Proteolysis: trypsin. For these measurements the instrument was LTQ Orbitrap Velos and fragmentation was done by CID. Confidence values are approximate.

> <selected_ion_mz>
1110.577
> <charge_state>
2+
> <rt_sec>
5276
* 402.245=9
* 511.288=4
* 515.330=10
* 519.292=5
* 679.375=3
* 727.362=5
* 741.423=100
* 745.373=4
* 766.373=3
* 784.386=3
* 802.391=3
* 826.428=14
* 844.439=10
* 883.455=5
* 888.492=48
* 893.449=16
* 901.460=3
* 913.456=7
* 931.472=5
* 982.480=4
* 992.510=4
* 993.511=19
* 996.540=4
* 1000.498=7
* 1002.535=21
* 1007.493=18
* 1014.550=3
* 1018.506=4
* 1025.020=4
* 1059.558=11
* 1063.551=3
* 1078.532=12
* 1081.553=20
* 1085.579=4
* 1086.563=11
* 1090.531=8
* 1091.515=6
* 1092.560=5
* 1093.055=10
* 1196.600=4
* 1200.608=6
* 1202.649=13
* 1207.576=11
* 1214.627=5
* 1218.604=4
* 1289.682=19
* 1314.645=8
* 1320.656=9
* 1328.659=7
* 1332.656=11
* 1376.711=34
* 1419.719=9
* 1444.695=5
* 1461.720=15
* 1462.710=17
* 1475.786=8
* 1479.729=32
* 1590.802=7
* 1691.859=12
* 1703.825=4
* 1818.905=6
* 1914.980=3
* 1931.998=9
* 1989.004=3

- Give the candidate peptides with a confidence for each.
  TAGVTVTDVSSVTNFPEILGGR
Confidence in the match: 99%

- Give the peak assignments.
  [(402.245, "y4"), (511.288, "b6-H2O"), (515.330, "y5"), (727.362, "b8-H2O"), (741.423, "y7"), (745.373, "b8"), (826.428, "b9-H2O"), (844.439, "b9"), (888.492, "y8"), (913.456, "b10-H2O"), (931.472, "b10"), (1000.498, "b11-H2O"), (1002.535, "y9"), (1018.506, "b11"), (1085.579, "y10-H2O"), (1086.563, "y10-NH3"), (1200.608, "b13-H2O"), (1202.649, "y11"), (1289.682, "y12"), (1314.645, "b14-H2O"), (1332.656, "b14"), (1376.711, "y13"), (1461.720, "b15-H2O"), (1462.710, "b15-NH3"), (1475.786, "y14"), (1479.729, "b15"), (1590.802, "y15"), (1691.859, "y16"), (1818.905, "b18"), (1914.980, "b19-NH3"), (1931.998, "b19"), (1989.004, "b20")]